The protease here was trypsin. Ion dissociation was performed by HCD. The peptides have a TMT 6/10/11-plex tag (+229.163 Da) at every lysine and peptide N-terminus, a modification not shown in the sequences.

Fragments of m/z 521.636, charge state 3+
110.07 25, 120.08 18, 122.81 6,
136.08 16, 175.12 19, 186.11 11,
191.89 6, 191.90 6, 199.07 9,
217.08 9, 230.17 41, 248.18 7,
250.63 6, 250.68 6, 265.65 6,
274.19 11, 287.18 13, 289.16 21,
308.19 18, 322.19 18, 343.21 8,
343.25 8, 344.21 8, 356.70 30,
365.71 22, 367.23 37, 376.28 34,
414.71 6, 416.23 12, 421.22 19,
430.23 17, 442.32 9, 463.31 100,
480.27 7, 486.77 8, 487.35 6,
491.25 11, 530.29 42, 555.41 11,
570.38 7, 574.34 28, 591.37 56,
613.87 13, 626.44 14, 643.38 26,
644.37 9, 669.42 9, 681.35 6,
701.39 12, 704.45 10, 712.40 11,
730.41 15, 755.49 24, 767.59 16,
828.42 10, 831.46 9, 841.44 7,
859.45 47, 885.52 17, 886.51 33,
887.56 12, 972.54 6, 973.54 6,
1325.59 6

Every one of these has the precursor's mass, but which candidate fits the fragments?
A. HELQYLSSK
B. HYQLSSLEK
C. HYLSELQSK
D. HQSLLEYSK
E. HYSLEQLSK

C - HYLSELQSK. Count the b and y ions that match: 3 for A, 4 for B, 15 for C, 3 for D and 10 for E.

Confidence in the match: secure, 99%
Identified fragments: 110.07 [imm. H] | 136.08 [imm. Y] | 199.07 [SE-H2O internal] | 217.08 [SE internal] | 230.17 [intact tag] | 265.65 [b2(2+)] | 287.18 [y3-H2O(2+)] | 322.19 [b3(2+)] | 344.21 [y4-NH3(2+)] | 356.70 [b4-H2O(2+)] | 365.71 [b4(2+)] | 367.23 [b1] | 376.28 [y1] | 421.22 [b5-H2O(2+)] | 430.23 [b5(2+)] | 463.31 [y2] | 486.77 [b6(2+)] | 530.29 [b2] | 574.34 [y3-NH3] | 591.37 [y3] | 643.38 [b3] | 704.45 [y4] | 712.40 [b4-H2O] | 730.41 [b4] | 831.46 [a5] | 841.44 [b5-H2O] | 859.45 [b5] | 972.54 [b6] | 973.54 [b6 iso1]
Probably co-isolated: LVLAENR/2 at m/z 522.32, with 175.12 [y1] | 289.16 [y2] | 442.32 [b2] | 555.41 [b3] | 626.44 [b4] | 701.39 [y6] | 755.49 [b5]